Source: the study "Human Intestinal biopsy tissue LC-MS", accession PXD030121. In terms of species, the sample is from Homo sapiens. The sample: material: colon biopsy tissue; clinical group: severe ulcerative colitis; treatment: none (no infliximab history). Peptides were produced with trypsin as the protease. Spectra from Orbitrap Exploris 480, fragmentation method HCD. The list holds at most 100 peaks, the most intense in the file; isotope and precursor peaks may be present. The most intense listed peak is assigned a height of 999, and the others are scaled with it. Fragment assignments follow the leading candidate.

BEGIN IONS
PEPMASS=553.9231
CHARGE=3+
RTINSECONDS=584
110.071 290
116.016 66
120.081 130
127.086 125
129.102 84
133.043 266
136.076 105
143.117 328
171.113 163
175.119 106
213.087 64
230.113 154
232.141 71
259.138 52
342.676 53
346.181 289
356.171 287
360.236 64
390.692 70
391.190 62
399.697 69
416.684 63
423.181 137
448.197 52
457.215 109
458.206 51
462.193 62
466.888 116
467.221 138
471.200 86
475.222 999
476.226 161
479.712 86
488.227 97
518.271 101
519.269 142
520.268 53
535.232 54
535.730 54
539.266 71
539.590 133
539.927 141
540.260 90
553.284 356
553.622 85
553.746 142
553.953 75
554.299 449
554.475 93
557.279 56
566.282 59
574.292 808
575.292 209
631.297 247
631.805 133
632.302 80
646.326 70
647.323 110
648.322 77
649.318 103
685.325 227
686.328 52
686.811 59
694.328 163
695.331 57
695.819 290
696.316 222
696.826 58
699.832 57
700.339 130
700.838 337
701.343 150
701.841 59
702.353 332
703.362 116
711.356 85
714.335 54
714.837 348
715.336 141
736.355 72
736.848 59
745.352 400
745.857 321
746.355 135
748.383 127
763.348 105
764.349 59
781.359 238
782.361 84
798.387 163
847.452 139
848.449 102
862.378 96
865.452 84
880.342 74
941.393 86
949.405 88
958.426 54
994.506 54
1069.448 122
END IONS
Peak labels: 175.12: y1+; 232.14: y2+; 346.18: y3+; 475.22: y4+; 574.29: y5+; 702.35: y6+; 862.38: y7+; 949.41: y8+; 356.17: b3+; 711.36: b6+; 798.39: b7+; 399.70: b7++; 958.43: b8+; 479.71: b8++; 457.22: y4-H2O+; 458.21: y4-NH3+; 685.33: y6-NH3+; 342.68: y6-H2O++; 423.18: y7-NH3++; 694.33: b6-NH3+; 781.36: b7-NH3+; 390.69: b7-H2O++; 941.39: b8-NH3+; 471.20: b8-NH3++; 1069.45: b9-NH3+; 535.23: b9-NH3++; 259.14: SK(carb) internal; 110.07: immonium H; 120.08: immonium F; 133.04: immonium C(cam); 391.19: b7-H2O++ iso1; 476.23: y4+ iso1; 535.73: b9-NH3++ iso1; 575.29: y5+ iso1; 686.33: y6-NH3+ iso1; 695.33: b6-NH3+ iso1; 703.36: y6+ iso1; 782.36: b7-NH3+ iso1
Putative peptide: FAHPSK(carb)SC(cam)QVENGR (85%)
Mods: carbamylation on K6 and carbamidomethylation on C8 | Formula: C68H106N24O23S | Monoisotopic mass: 1658.7583 Da | Precursor error: -6.5 ppm | Intensity explained: 44% | Bond coverage: 9 of 13 | Neutral mass: 1658.747 Da | Order not shown by the fragments: F1-H3, P4-K6